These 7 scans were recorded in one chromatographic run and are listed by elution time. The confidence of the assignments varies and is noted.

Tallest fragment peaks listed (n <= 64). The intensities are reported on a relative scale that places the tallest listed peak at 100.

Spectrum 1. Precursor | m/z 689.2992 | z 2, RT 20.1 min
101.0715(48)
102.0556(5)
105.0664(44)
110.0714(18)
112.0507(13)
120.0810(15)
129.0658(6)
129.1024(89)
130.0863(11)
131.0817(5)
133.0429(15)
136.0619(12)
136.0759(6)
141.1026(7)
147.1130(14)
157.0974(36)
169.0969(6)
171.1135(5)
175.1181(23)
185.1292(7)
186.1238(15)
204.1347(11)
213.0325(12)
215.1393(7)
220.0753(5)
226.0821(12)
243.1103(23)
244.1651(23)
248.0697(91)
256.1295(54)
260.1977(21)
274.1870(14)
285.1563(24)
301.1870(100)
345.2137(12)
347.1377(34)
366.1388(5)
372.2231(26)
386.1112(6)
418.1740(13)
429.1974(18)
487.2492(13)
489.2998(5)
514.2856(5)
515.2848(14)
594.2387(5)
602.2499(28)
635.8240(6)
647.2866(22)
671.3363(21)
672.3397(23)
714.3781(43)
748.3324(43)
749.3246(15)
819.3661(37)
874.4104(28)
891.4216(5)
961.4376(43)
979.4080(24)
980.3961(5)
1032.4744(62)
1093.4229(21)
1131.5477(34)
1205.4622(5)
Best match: unknown

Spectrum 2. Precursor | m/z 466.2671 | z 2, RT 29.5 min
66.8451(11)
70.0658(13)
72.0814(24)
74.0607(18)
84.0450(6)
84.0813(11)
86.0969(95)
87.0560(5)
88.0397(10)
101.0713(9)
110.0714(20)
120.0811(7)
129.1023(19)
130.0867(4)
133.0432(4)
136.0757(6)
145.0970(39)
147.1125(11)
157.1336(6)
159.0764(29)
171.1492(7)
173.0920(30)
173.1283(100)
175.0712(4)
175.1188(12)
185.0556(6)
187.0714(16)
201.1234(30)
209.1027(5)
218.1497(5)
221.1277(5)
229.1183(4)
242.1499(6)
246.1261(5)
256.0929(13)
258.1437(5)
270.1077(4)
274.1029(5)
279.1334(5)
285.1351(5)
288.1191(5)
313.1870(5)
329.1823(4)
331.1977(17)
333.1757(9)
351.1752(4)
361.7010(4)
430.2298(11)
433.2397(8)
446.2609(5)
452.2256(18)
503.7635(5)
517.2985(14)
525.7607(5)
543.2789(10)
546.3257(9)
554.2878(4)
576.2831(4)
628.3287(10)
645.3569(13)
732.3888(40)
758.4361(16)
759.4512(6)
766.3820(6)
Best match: TAIQAIGEK with an M+1 precursor, 99%
Monoisotopic mass: 929.5182 Da
Fragment ions: 147.11 = y(1) | 333.18 = y(3) | 446.26 = y(4) | 517.30 = y(5) | 645.36 = y(6) | 758.44 = y(7) | 173.09 = b(2) | 129.10 = y(1)-H2O | 130.09 = y(1)-NH3 | 258.14 = y(2)-H2O | 628.33 = y(6)-NH3 | 74.06 = a(1) | 145.10 = a(2) | 242.15 = internal AIG | 313.19 = internal AIQ | 84.05 = Imm-E-H2O | 84.08 = Imm-K-NH3 | 86.10 = Imm-L/I | 101.07 = Imm-Q

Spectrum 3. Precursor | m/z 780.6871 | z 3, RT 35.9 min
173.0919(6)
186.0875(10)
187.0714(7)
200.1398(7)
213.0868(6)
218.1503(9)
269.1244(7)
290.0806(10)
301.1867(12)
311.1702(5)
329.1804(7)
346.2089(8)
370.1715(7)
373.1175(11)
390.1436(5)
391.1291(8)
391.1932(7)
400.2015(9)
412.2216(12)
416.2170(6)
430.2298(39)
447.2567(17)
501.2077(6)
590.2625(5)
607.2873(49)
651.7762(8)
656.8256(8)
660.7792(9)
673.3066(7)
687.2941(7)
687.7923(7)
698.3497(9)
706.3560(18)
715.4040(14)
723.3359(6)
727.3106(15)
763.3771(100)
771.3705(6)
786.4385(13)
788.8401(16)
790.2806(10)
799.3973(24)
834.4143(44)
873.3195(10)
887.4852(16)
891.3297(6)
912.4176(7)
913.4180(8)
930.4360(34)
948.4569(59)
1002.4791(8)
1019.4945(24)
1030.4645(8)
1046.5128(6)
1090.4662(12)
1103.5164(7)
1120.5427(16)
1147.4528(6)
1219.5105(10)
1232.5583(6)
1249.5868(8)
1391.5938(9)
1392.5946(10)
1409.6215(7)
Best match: KATEPGNTMC(+57.02)ETANAGVC(+57.02)TQAK with an M+1 precursor, 99%
Monoisotopic mass: 2338.0352 Da
Fragment ions: 218.15 = y(2) | 346.21 = y(3) | 447.26 = y(4) | 607.29 = y(5) | 706.36 = y(6) | 763.38 = y(7) | 834.41 = y(8) | 948.46 = y(9) | 1019.49 = y(10) | 1120.54 = y(11) | 1249.59 = y(12) | 1409.62 = y(13) | 200.14 = b(2) | 301.19 = b(3) | 430.23 = b(4) | 698.35 = b(7) | 799.40 = b(8) | 400.20 = b(8)++ | 930.44 = b(9) | 1090.47 = b(10) | 1219.51 = b(11) | 660.78 = b(12)++ | 1391.59 = b(13) | 788.84 = b(15)++ | 329.18 = y(3)-NH3 | 590.26 = y(5)-NH3 | 1103.52 = y(11)-NH3 | 1232.56 = y(12)-NH3 | 1392.59 = y(13)-NH3 | 412.22 = b(4)-H2O | 391.19 = b(8)-H2O++ | 912.42 = b(9)-H2O | 913.42 = b(9)-NH3 | 651.78 = b(12)-H2O++ | 687.29 = b(13)-H2O++ | 687.79 = b(13)-NH3++ | 173.09 = internal AT | 186.09 = internal AN | 269.12 = internal PGN | 290.08 = internal C(+57.02)E | 370.17 = internal PGNT | 373.12 = internal C(+57.02)ET-H2O | 390.14 = internal C(+57.02)TQ | 391.13 = internal C(+57.02)ET

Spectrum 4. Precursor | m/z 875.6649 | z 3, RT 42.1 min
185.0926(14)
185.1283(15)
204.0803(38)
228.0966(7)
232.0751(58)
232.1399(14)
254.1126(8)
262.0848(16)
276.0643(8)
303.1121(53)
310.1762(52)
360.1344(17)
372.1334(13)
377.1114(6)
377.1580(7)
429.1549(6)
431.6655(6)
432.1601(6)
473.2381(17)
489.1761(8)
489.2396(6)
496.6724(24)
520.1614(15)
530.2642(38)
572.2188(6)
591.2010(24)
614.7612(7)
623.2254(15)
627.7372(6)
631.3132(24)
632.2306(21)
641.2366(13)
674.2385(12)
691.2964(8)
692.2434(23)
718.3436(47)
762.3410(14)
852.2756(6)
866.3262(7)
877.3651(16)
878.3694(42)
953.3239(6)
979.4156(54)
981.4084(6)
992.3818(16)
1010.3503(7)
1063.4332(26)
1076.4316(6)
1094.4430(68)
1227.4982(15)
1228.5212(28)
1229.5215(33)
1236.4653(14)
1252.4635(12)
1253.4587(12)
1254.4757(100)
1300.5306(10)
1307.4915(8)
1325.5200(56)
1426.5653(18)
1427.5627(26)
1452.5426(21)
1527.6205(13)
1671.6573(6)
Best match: C(+57.02)AAGC(+57.02)ATC(+57.02)TGSTTAC(+57.02)DTC(+57.02)STGYYK with an M+1 precursor, 99%
Monoisotopic mass: 2622.9753 Da
Fragment ions: 310.18 = y(2) | 473.24 = y(3) | 530.26 = y(4) | 631.31 = y(5) | 718.34 = y(6) | 878.37 = y(7) | 979.42 = y(8) | 1094.44 = y(9) | 1254.48 = y(10) | 627.74 = y(10)++ | 1325.52 = y(11) | 1426.57 = y(12) | 1527.62 = y(13) | 1671.66 = y(15) | 232.08 = b(2) | 303.11 = b(3) | 360.13 = b(4) | 520.16 = b(5) | 591.20 = b(6) | 692.24 = b(7) | 852.28 = b(8) | 953.32 = b(9) | 1010.35 = b(10) | 1076.43 = y(9)-H2O | 1236.47 = y(10)-H2O | 1307.49 = y(11)-H2O | 674.24 = b(7)-H2O | 204.08 = a(2) | 262.08 = internal TC(+57.02) | 276.06 = internal C(+57.02)D | 377.11 = internal C(+57.02)DT | 1427.56 = y(12) isotope

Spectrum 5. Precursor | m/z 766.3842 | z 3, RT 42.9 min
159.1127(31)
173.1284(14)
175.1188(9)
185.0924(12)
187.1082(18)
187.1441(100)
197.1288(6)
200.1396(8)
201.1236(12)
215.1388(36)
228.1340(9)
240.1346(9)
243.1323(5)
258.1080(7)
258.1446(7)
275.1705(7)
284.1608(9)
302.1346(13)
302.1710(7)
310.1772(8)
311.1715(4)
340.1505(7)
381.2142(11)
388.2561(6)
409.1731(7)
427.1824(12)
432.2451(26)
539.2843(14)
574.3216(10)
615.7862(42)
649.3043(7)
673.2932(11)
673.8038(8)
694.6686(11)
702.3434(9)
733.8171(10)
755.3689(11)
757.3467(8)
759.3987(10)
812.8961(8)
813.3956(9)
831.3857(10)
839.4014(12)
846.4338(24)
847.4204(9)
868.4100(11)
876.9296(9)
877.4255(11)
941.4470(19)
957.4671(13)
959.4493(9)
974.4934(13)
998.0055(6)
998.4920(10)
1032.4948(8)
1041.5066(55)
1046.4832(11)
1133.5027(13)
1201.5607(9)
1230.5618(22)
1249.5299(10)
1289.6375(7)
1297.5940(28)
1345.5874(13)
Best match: TISLEQAQKPSKDDTDSASFK with an M+1 precursor, 90%
Monoisotopic mass: 2295.1230 Da
Fragment ions: 381.21 = y(3) | 539.28 = y(5) | 755.37 = y(7) | 1297.59 = y(12) | 649.30 = y(12)++ | 812.90 = y(15)++ | 876.93 = y(16)++ | 941.45 = y(17)++ | 1041.51 = y(19)++ | 694.67 = y(19)+++ | 215.14 = b(2) | 302.17 = b(3) | 427.18 = y(8)-NH3++ | 868.41 = y(16)-NH3++ | 1032.49 = y(19)-H2O++ | 197.13 = b(2)-H2O | 284.16 = b(3)-H2O | 187.14 = a(2) | 173.13 = internal IS-CO | 185.09 = internal PS | 201.12 = internal IS | 243.13 = internal LE | 258.11 = internal EQ | 813.40 = y(15)++ isotope | 877.43 = y(16)++ isotope

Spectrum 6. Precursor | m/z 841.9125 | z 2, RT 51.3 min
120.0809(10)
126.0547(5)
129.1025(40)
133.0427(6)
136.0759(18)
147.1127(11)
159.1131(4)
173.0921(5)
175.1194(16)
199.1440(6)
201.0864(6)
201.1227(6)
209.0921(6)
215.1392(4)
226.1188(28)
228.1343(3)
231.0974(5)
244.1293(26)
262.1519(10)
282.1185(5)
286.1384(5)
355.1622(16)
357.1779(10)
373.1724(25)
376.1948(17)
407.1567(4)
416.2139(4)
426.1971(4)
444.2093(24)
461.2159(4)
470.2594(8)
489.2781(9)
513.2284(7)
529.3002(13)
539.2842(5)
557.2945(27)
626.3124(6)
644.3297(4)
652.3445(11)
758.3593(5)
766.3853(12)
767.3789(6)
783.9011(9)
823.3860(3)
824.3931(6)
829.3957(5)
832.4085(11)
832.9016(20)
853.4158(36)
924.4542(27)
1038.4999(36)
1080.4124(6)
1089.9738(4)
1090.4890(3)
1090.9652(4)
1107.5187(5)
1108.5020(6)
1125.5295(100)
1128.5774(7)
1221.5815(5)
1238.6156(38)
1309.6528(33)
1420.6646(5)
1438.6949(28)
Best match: DKEALSNASNYLNSR with an M+1 precursor, 99%
Monoisotopic mass: 1680.8067 Da
Fragment ions: 175.12 = y(1) | 262.15 = y(2) | 376.19 = y(3) | 489.28 = y(4) | 652.34 = y(5) | 766.39 = y(6) | 853.42 = y(7) | 924.45 = y(8) | 1038.50 = y(9) | 1125.53 = y(10) | 1238.62 = y(11) | 1309.65 = y(12) | 1438.69 = y(13) | 783.90 = y(14)++ | 244.13 = b(2) | 373.17 = b(3) | 444.21 = b(4) | 557.29 = b(5) | 644.33 = b(6) | 1420.66 = b(13) | 1107.52 = y(10)-H2O | 1108.50 = y(10)-NH3 | 1221.58 = y(11)-NH3 | 226.12 = b(2)-H2O | 355.16 = b(3)-H2O | 426.20 = b(4)-H2O | 539.28 = b(5)-H2O | 626.31 = b(6)-H2O | 416.21 = a(4) | 529.30 = a(5) | 832.41 = precursor-H2O++ | 832.90 = precursor-NH3++ | 173.09 = internal EA-CO | 201.09 = internal EA | 201.12 = internal LS | 228.13 = internal LN | 136.08 = Imm-Y

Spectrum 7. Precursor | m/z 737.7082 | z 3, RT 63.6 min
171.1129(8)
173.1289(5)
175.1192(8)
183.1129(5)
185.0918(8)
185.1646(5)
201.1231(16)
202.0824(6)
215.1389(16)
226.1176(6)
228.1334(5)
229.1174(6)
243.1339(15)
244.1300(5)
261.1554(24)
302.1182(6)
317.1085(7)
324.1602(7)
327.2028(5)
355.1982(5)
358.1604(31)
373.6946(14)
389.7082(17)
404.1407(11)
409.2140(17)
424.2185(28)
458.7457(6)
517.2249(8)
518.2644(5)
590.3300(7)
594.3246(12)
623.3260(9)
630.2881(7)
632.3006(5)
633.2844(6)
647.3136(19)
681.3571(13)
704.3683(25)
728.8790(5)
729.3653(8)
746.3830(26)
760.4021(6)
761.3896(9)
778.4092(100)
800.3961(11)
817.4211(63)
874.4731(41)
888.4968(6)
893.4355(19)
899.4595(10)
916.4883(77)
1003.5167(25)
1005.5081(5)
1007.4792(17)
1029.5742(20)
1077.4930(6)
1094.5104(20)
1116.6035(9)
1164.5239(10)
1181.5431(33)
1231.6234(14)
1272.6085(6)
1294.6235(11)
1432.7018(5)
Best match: KFENQVAVLSSNDPSGLYNK with an M+1 precursor, 99%
Monoisotopic mass: 2209.1015 Da
Fragment ions: 261.16 = y(2) | 424.22 = y(3) | 594.32 = y(5) | 681.36 = y(6) | 778.41 = y(7) | 389.71 = y(7)++ | 893.44 = y(8) | 1007.48 = y(9) | 1094.51 = y(10) | 1181.54 = y(11) | 1294.62 = y(12) | 647.31 = b(5) | 324.16 = b(5)++ | 746.38 = b(6) | 373.69 = b(6)++ | 817.42 = b(7) | 409.21 = b(7)++ | 916.49 = b(8) | 458.75 = b(8)++ | 1029.57 = b(9) | 1116.60 = b(10) | 1432.70 = b(13) | 244.13 = y(2)-NH3 | 760.40 = y(7)-H2O | 761.39 = y(7)-NH3 | 1077.49 = y(10)-NH3 | 1164.52 = y(11)-NH3 | 630.29 = b(5)-NH3 | 800.40 = b(7)-NH3 | 899.46 = b(8)-NH3 | 888.50 = a(8) | 171.11 = internal VA | 173.13 = internal LS-CO | 183.11 = internal LS-H2O | 185.09 = internal PS | 201.12 = internal LS | 202.08 = internal SN | 228.13 = internal QV | 317.11 = internal SND | 355.20 = internal PSGL | 404.14 = internal SSND | 518.26 = internal PSGLY | 632.30 = internal PSGLYN

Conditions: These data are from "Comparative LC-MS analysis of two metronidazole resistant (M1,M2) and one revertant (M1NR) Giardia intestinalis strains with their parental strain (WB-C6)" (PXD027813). Source species: Giardia lamblia ATCC 50803. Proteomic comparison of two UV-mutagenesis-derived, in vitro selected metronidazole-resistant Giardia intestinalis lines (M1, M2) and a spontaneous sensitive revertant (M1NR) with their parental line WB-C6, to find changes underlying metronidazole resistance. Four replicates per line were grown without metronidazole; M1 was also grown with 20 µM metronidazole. Sample details: material: trophozoite cells; medium: TYI-S-33; strain: WB-C6; genotype: parental, metronidazole sensitive. The proteins were cleaved with trypsin. Instrument: Q Exactive Plus, HCD.